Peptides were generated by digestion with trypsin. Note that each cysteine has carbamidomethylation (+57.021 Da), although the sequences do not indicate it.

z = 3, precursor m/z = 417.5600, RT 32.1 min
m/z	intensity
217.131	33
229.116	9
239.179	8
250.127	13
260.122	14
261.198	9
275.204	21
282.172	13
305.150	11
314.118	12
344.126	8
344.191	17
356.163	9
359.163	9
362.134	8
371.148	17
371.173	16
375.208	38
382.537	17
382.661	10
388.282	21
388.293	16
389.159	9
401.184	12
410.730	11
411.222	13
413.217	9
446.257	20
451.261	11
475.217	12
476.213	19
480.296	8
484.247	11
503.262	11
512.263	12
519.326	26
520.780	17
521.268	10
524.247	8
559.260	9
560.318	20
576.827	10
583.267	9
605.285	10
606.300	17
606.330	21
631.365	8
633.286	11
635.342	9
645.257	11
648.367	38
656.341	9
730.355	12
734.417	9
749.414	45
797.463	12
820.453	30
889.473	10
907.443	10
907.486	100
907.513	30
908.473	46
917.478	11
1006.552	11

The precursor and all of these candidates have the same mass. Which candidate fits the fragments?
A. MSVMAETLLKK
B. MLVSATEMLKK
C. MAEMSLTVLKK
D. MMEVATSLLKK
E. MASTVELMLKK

B, namely MLVSATEMLKK.

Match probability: 0.99
Marked peaks: 275.204 = y2, 388.293 = y3, 519.326 = y4, 648.367 = y5, 749.414 = y6, 375.208 = y6++, 820.453 = y7, 410.730 = y7++, 907.486 = y8, 1006.552 = y9, 560.318 = y10++, 344.191 = b3, 889.473 = y8-H2O, 413.217 = b4-H2O, 484.247 = b5-H2O, 217.131 = a2, 260.122 = internal SAT, 344.126 = internal TEM-H2O, 362.134 = internal TEM, 389.159 = internal SATE, 475.217 = internal TEML